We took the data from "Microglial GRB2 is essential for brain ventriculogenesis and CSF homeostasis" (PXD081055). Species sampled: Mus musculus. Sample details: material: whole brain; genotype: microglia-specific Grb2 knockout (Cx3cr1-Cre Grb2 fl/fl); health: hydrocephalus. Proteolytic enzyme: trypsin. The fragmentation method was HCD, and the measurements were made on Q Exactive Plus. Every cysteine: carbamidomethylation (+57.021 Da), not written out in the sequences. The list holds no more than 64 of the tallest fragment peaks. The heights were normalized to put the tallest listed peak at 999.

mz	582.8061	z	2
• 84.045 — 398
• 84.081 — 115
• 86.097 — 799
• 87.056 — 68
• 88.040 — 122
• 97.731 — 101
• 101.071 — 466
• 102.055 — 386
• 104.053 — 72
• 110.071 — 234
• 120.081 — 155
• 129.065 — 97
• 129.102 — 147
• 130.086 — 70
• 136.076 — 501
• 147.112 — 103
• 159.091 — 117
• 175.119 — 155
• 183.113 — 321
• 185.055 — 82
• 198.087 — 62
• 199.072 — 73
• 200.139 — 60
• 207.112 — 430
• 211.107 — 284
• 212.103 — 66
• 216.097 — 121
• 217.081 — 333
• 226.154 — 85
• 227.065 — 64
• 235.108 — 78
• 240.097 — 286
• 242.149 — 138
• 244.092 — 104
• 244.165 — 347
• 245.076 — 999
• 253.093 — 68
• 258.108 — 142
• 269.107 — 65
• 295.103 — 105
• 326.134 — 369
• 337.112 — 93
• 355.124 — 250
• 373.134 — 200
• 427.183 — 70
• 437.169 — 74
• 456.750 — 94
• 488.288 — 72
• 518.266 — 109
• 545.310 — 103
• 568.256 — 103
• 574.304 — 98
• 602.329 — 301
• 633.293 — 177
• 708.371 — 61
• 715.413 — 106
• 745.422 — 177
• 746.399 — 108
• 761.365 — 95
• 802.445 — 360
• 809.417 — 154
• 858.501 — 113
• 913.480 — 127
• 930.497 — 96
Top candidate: AYQSLGGPFPK, probability 99%
Formula: C55H81N13O15
Calculated monoisotopic mass: 1163.5975 Da
Precursor error: +0.1 ppm
Intensity explained: 42%
Bond coverage: 8 of 10
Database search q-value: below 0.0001
Measured neutral mass: 1163.598 Da
Order not fixed by the main ion series: A1-Y2, P8-F9
Annotated peaks: {"immonium Q-NH3": 84.045, "immonium K-NH3": 84.081, "immonium L/I": 86.097, "immonium Q": 101.071, "immonium F": 120.081, "y1-H2O+": 129.102, "y1-NH3+": 130.086, "immonium Y": 136.076, "y1+": 147.112, "a2+": 207.112, "int(GGP)": 212.103, "y2-H2O+": 226.154, "b2+": 235.108, "y2+": 244.165, "y9-H2O++": 456.750, "y4+": 488.288, "y5+": 545.310, "y6+": 602.329, "y7+": 715.413, "y8+": 802.445, "y9-NH3+": 913.480, "y9+": 930.497}